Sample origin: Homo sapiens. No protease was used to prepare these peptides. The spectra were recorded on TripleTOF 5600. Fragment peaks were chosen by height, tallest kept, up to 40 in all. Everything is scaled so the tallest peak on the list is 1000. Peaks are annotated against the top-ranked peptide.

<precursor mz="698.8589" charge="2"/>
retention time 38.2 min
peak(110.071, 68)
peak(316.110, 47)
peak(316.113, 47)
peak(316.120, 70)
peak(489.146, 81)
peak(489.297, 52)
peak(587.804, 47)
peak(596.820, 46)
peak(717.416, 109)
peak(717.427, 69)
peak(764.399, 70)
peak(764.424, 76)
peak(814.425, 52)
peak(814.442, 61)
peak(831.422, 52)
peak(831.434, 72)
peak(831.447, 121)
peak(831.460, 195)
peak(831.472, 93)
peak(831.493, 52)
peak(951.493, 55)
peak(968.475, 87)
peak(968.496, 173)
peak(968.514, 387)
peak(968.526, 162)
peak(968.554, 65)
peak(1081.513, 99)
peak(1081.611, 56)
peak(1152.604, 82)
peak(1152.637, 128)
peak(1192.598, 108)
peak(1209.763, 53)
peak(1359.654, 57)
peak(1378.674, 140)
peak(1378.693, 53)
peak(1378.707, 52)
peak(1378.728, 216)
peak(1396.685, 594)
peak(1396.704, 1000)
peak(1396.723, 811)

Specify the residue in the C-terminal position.
Residue: tryptophan (W).

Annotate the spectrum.
* 489.297 = y(3) +RKW
* 717.416 = y(5) +LD
* 831.447 = y(6) +N
* 968.514 = y(7) +H
* 1081.611 = y(8) +L
* 1152.637 = y(9) +A
* 316.113 = b(3) +EDA
* 1192.598 = b(10)
* 596.820 = b(10)^2+
* 814.425 = y(6)-NH3
* 951.493 = y(7)-NH3
* 587.804 = b(10)-H2O^2+
* 1396.704 = prec
* 110.071 = immonium H

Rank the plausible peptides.
EDALHNLDRKW
Chance of being right: 0.99
Alternatives: none close

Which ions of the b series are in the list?
b3 and b10.